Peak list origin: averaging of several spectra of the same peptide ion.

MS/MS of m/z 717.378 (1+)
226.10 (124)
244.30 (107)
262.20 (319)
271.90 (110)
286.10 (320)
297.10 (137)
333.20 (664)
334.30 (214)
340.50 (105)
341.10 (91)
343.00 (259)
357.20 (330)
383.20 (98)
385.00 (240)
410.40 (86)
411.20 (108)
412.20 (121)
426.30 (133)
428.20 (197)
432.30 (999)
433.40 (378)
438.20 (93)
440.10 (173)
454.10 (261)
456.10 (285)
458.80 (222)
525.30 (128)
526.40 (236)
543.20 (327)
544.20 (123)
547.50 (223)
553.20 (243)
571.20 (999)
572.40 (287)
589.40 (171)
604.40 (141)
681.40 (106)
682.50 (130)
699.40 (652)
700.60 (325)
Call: IGDVADK (confidence 0.99)
Mods: none | Formula: C30H52N8O12 | Intensity explained: 55% | Backbone bonds with an ion: 5 of 6 | Order not shown by the fragments: G2-D3
Peaks accounted for: 262.20 -> y2 | 333.20 -> y3 | 432.30 -> y4 | 604.40 -> y6 | 286.10 -> b3 | 571.20 -> b6 | 438.20 -> b5-H2O | 553.20 -> b6-H2O | 357.20 -> a4 | 428.20 -> a5 | 543.20 -> a6 | 699.40 -> precursor-H2O | 433.40 -> y4 13C

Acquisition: The biological material was derived from Escherichia coli. Spectra were acquired by CID fragmentation. MS2 resolution: low (0.5 m/z tolerance).